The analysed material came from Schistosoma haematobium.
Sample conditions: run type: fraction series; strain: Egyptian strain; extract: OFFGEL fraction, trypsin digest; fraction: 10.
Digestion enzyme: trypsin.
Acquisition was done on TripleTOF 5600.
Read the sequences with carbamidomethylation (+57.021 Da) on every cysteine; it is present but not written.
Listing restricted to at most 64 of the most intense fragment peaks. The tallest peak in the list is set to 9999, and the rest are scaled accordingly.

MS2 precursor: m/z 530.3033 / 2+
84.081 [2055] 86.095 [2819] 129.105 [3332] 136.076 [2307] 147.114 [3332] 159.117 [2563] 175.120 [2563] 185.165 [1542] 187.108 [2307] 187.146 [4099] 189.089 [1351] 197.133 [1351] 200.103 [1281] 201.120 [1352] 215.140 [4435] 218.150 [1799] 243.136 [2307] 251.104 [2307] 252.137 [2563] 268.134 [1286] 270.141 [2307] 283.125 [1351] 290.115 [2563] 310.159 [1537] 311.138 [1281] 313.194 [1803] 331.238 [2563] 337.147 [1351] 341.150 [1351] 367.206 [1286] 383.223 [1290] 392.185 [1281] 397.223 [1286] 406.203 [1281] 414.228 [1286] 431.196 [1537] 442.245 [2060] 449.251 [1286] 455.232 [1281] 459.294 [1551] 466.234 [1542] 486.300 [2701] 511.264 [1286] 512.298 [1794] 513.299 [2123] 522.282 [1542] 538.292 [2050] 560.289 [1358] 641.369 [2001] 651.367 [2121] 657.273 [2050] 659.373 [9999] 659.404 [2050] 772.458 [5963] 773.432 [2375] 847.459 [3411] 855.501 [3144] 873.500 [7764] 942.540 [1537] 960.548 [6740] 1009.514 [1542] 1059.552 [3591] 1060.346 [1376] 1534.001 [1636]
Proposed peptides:
1) VSTLEAQLAK - 0.99
Modifications: none
Calculated monoisotopic mass: 1058.5972 Da
Mass error: -4.8 ppm
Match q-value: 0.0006
Observed mass: 1058.592 Da
Marked peaks: 659.37 is y6; 873.50 is y8; 960.55 is y9; 772.46 is y7; 147.11 is y1; 855.50 is y8-H2O; 86.10 is L/I immonium; 331.24 is y3; 187.11 is b2; 270.14 is b3-H2O; 513.30 is y5-NH3; 84.08 is K-NH3 immonium; 641.37 is y6-H2O; 218.15 is y2; 459.29 is y4; 942.54 is y9-H2O; 201.12 is y2-NH3; 383.22 is b4-H2O